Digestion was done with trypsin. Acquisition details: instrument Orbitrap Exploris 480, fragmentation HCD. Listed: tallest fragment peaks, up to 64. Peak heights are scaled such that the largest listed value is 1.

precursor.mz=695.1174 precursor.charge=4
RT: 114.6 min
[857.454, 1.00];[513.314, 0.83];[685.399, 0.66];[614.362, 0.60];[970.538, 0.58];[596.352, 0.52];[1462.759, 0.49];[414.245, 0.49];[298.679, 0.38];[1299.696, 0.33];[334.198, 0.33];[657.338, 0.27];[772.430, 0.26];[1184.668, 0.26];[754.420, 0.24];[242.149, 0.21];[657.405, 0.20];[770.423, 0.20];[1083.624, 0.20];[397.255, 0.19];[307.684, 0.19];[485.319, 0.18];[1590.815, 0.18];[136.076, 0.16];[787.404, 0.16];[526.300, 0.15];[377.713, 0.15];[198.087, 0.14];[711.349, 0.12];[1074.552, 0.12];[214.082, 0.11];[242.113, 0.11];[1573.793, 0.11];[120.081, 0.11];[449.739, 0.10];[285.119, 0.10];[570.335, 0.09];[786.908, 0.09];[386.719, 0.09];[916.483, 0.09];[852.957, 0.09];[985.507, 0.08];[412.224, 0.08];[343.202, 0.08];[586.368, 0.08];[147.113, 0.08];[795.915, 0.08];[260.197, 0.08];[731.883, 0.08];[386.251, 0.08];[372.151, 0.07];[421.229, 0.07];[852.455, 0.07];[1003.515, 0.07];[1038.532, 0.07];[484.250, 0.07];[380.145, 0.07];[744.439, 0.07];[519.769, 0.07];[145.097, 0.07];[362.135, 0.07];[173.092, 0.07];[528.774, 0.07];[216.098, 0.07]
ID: RASVVTASSGSALQYDTLISLMEHLK
Est. probability: 99%
Modified residues: none | Share of listed intensity explained: 92% | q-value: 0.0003 | Peptide ends: one end was not made by the enzyme | Stretches of unproven order: R1-V4, S9-G10
Fragment assignments:
imm Y 136.08
int. TA-CO 145.10
y1 147.11
int. TA 173.09
int. GSA-H2O 198.09
int. GSA 216.10
int. LQ 242.15
y2 260.20
b6-H2O++ 298.68
b6++ 307.68
b7-H2O++ 334.20
b7++ 343.20
int. YDT-H2O 362.14
b8-H2O++ 377.71
int. YDT 380.15
a4 386.25
b8++ 386.72
y3 397.26
b4 414.25
b9-H2O++ 421.23
b10-H2O++ 449.74
a5 485.32
b5 513.31
y4 526.30
b12-H2O++ 528.77
a6 586.37
b6-H2O 596.35
b6 614.36
y5 657.34
a7 657.41
b7 685.40
y12++ 731.88
a8 744.44
b8-H2O 754.42
y6 770.42
b8 772.43
y13-H2O++ 786.91
y13-NH3++ 787.40
y13++ 795.92
y14++ 852.46
y14++ iso1 852.96
y7 857.45
b10 916.48
y8 970.54
b11-H2O 985.51
b11 1003.52
b12 1074.55
y9 1083.62
y10 1184.67
y11 1299.70
y12 1462.76
y13-NH3 1573.79
y13 1590.82